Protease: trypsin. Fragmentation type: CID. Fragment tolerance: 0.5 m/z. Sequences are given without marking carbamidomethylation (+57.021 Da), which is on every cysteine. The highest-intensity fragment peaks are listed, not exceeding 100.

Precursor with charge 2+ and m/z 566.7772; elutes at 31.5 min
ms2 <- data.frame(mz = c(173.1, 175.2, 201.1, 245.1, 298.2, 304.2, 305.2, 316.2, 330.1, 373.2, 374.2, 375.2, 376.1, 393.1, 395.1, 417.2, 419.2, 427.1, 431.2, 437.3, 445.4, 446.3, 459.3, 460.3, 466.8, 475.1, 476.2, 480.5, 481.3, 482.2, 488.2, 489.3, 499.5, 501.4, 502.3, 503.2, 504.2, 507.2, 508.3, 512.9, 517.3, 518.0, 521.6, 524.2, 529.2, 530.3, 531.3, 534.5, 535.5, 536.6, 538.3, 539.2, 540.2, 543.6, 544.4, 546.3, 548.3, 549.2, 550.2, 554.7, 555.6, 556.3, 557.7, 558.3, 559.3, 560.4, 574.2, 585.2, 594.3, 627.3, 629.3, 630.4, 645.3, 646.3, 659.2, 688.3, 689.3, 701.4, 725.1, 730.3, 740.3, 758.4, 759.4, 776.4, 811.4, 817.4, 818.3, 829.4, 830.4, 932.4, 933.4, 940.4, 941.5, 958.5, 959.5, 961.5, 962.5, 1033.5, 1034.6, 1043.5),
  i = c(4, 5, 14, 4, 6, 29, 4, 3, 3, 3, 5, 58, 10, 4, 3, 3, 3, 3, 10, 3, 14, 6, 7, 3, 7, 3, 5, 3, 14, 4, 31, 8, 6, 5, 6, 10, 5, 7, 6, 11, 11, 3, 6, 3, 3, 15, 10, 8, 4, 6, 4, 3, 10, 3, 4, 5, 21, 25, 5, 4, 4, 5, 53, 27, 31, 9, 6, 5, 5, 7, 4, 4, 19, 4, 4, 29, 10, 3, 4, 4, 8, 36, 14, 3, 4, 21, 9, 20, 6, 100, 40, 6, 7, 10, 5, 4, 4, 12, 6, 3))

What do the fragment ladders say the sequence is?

The precursor sits at m/z 566.7772 with charge 2+, so the neutral mass is 1131.540 Da.

For the y series, read from the C-terminus and start from water plus a proton (19.018):
y1 175.2: +156.2 = R
y2 304.2: +129.0 = E
y3 375.2: +71.0 = A
y4 488.2: +113.0 = L/I
y5 559.3: +71.1 = A
y6 688.3: +129.0 = E
y7 817.4: +129.1 = E
y8 932.4: +115.0 = D
y9 1033.5: +101.1 = T
From the final y ion to the whole peptide (MH+): 99.0 = V

b series, N-terminal end first, starting from the mass of a proton (1.007):
b2 201.1: +200.1 = a gap that may be A + E, or L/I + S, or T + V (this step gives no order)
b3 316.2: +115.1 = D
b5 574.2: +258.0 = possibly E + E
b6 645.3: +71.1 = A
b7 758.4: +113.1 = L/I
b8 829.4: +71.0 = A
b9 958.5: +129.1 = E
Step from the final b ion to the whole peptide (MH+ - H2O): 156.0 = R

The peptide comes out as VTDEEALAER, calculated mass 1131.541 Da. Note that the steps do not separate L from I.

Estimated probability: 99%
Peak labels:
- a(2), 173.1
- y(1), 175.2
- b(2), 201.1
- b(3)-H2O, 298.2
- y(2), 304.2
- b(3), 316.2
- y(3), 375.2
- y(3) M+1, 376.1
- a(4), 417.2
- b(4)-H2O, 427.1
- y(4), 488.2
- y(4) M+1, 489.3
- y(9)++, 517.3
- a(5), 546.3
- p-H2O++, 557.7
- y(5), 559.3
- y(5) M+1, 560.4
- b(5), 574.2
- b(6)-H2O, 627.3
- b(6), 645.3
- b(6) M+1, 646.3
- y(6), 688.3
- y(6) M+1, 689.3
- b(7)-H2O, 740.3
- b(7), 758.4
- b(7) M+1, 759.4
- b(8)-H2O, 811.4
- y(7), 817.4
- y(7) M+1, 818.3
- b(8), 829.4
- b(8) M+1, 830.4
- y(8), 932.4
- y(8) M+1, 933.4
- b(9)-H2O, 940.4
- b(9), 958.5
- b(9) M+1, 959.5
- y(9), 1033.5
- y(9) M+1, 1034.6